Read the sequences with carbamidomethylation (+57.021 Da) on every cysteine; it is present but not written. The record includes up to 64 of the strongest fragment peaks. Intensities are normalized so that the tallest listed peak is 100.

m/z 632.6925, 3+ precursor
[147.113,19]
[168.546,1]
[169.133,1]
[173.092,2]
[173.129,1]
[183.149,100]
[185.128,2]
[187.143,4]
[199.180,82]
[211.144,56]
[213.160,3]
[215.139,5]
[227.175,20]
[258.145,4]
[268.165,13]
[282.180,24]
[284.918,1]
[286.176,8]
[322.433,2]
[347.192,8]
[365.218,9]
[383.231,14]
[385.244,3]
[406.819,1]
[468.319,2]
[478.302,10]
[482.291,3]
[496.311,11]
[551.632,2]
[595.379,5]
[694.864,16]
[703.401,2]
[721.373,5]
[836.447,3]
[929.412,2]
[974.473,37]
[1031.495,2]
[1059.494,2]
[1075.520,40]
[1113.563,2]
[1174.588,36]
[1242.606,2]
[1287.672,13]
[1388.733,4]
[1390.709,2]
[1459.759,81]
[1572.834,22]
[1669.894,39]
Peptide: LIPLATLVTPNRMEAEK (0.99)
Formula: C84H146N22O25S
Monoisotopic mass: 1895.0550 Da
Share of listed intensity explained: 93%
Backbone bonds with an ion: 10 of 16
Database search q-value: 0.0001
Source protein: Putative phosphomethylpyrimidine kinase (thiD, A0A060HDX8)
Precursor neutral mass: 1895.056 Da
Order not fixed by the main ion series: P10-E14, A15-E16
Fragment assignments:
[147.113,19] y1
[168.546,1] unknown
[169.133,1] unknown
[173.092,2] AT internal
[173.129,1] unknown
[183.149,100] IP-CO internal
[185.128,2] LA internal
[187.143,4] TL-CO internal
[199.180,82] a2
[211.144,56] IP internal
[213.160,3] LV internal
[215.139,5] TL internal
[227.175,20] b2
[258.145,4] y2-H2O
[268.165,13] LAT-H2O internal
[282.180,24] PLA internal
[284.918,1] unknown
[286.176,8] LAT internal
[322.433,2] unknown
[347.192,8] y3
[365.218,9] unknown
[383.231,14] PLAT internal
[385.244,3] ATLV internal
[406.819,1] unknown
[468.319,2] unknown
[478.302,10] unknown
[482.291,3] unknown
[496.311,11] PLATL internal
[551.632,2] unknown
[595.379,5] PLATLV internal
[694.864,16] y12²⁺
[703.401,2] unknown
[721.373,5] y13-H2O²⁺
[836.447,3] unknown
[929.412,2] unknown
[974.473,37] y8
[1031.495,2] unknown
[1059.494,2] unknown
[1075.520,40] y9
[1113.563,2] unknown
[1174.588,36] y10
[1242.606,2] unknown
[1287.672,13] y11
[1388.733,4] y12
[1390.709,2] unknown
[1459.759,81] y13
[1572.834,22] y14
[1669.894,39] y15

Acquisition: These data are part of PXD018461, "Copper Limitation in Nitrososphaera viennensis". Sample species: Nitrososphaera viennensis EN76. Experimental condition: strain: EN76; material: cells; treatment: copper limitation (TETA chelator); time: 13 days; extract: TRIzol protein extract. Peptides were produced with trypsin as the protease. MS/MS acquired on Q Exactive Plus. Fragments with a clear isotope pattern were recalculated as singly charged ions.